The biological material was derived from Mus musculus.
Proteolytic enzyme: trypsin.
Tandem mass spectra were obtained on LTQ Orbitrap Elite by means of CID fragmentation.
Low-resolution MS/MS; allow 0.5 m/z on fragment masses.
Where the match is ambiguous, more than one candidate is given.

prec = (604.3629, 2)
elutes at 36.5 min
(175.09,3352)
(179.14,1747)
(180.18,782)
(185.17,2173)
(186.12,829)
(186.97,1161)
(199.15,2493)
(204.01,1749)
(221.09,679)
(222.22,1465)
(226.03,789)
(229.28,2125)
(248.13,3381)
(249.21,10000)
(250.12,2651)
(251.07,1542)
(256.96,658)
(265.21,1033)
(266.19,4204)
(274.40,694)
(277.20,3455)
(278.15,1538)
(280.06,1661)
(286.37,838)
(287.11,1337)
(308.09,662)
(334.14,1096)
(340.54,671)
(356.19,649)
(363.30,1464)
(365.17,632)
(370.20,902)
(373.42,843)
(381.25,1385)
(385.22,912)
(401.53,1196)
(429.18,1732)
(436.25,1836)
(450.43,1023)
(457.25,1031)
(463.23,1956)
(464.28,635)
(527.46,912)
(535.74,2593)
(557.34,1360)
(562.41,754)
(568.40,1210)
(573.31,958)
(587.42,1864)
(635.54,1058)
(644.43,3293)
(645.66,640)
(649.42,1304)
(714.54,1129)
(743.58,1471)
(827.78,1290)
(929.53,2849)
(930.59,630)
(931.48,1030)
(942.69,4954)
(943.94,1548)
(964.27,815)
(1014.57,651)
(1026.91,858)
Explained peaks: 175.09 -> y1 +R | 274.40 -> y2 +V | 373.42 -> y3 +V | 714.54 -> y6 +DIL | 827.78 -> y7 +I | 942.69 -> y8 +D | 266.19 -> b2 +HK | 381.25 -> b3 +D | 356.19 -> y3-NH3 | 248.13 -> b2-H2O | 249.21 -> b2-NH3 | 363.30 -> b3-H2O
Rank 1: HKDIDILVVR
Confidence: confident, 99%
Modifications: none | Monoisotopic mass: 1206.7085 Da | Mass error: +2.3 ppm | Intensity explained: 32% | Cleavages seen: 6 of 9 | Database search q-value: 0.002 | Protein: Probable isocitrate dehydrogenase [NAD] gamma 2, mitochondrial (Q8BPC6) | Position in protein: 155-164 | Species: Mus musculus | Residues whose order the peaks leave open: H1-K2, D5-L7